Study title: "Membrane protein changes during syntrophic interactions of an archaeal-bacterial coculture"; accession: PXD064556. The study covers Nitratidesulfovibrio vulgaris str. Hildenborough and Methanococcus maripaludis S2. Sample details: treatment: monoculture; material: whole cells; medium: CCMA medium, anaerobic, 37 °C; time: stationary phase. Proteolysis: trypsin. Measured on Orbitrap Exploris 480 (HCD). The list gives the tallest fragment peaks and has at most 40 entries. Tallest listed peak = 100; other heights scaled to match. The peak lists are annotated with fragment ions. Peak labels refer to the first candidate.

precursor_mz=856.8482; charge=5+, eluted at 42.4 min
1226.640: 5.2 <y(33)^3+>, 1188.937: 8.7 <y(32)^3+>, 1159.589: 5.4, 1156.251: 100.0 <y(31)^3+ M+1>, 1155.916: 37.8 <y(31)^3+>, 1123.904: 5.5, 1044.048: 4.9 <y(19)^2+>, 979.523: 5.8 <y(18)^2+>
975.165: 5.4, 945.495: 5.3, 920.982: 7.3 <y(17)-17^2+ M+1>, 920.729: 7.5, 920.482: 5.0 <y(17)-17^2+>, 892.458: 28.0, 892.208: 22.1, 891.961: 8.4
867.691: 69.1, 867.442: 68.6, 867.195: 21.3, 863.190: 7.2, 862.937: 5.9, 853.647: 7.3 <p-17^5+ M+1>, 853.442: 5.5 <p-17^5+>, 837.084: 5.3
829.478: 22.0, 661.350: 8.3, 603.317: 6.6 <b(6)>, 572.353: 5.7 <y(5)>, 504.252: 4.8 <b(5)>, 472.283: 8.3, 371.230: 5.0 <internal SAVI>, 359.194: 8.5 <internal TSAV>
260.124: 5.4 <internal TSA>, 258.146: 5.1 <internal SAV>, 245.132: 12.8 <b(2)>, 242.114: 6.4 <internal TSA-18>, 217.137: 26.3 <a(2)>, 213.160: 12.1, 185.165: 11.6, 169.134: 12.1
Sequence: IMTSAVIVPTTLMHMHSIMVETSGTNRDEIIDALAKTPR 0.60
Observed mass: 4279.205 Da